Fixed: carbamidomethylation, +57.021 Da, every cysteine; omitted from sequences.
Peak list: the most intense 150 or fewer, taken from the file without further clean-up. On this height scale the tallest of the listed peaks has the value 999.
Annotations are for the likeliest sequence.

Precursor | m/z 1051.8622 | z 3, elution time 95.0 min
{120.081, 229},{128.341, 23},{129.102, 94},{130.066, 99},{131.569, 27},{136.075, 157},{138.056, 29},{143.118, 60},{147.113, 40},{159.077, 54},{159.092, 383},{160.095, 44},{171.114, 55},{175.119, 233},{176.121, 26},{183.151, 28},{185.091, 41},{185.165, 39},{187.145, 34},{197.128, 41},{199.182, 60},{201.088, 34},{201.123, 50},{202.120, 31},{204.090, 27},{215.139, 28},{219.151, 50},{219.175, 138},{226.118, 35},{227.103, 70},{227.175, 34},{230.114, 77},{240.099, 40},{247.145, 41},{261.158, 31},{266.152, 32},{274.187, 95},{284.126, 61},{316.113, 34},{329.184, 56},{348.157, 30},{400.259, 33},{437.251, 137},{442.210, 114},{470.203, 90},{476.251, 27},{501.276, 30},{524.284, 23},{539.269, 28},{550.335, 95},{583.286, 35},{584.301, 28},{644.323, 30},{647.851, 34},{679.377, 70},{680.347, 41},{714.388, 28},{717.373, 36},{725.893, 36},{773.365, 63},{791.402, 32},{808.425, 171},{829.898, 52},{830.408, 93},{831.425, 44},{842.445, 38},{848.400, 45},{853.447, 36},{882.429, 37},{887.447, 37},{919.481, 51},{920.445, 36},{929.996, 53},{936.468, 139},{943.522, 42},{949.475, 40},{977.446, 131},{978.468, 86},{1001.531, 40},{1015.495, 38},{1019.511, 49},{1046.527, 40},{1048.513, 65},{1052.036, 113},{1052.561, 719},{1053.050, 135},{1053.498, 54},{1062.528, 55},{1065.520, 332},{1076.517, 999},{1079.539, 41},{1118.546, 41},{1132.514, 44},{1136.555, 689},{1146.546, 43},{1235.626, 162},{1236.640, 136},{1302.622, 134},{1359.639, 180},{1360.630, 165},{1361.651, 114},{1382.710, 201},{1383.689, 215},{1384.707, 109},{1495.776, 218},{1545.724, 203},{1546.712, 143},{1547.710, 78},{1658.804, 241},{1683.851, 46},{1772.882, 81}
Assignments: 175.119 y1, 274.187 y2, 437.251 y3, 550.335 y4, 679.377 y5, 808.425 y6, 936.468 y7, 1065.520 y8, 1136.555 y9, 1235.626 y10, 1382.710 y11, 1495.776 y12, 848.400 b8, 977.446 b9, 1076.517 b10, 1302.622 b12, 1359.639 b13, 1545.724 b14, 773.365 b14++, 1658.804 b15, 829.898 b15++, 791.402 y6-NH3, 1118.546 y9-H2O, 830.408 b8-H2O, 143.118 internal LG-CO, 171.114 internal LG, 197.128 internal VP, 199.182 internal LI-CO, 201.088 internal AE, 219.151 internal FV-CO, 227.103 internal PE, 227.175 internal LI, 247.145 internal FV, 261.158 internal IF, 284.126 internal PEG, 470.203 internal PEGW, 583.286 internal PEGWL, 120.081 imm F, 136.075 imm Y, 159.092 imm W, 160.095 imm W isotope, 176.121 y1 isotope, 1236.640 y10 isotope
Best hit: [Gln->pyro-Glu]-QAMLGQVHEVPEGWLIFVAEQEELYVR 0.99
Modifications: cyclisation to pyroglutamate on the N-terminus | Mass error: +0.2 ppm | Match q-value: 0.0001 | Taxon: Homo sapiens | Observed mass: 3152.565 Da | Order not fixed by the main ion series: Q1-H8, P11-E12

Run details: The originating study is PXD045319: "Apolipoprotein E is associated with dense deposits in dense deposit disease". Sample source (organism): Homo sapiens. Sample details: material: laser-microdissected glomeruli (FFPE kidney biopsy). The proteins were cleaved with trypsin.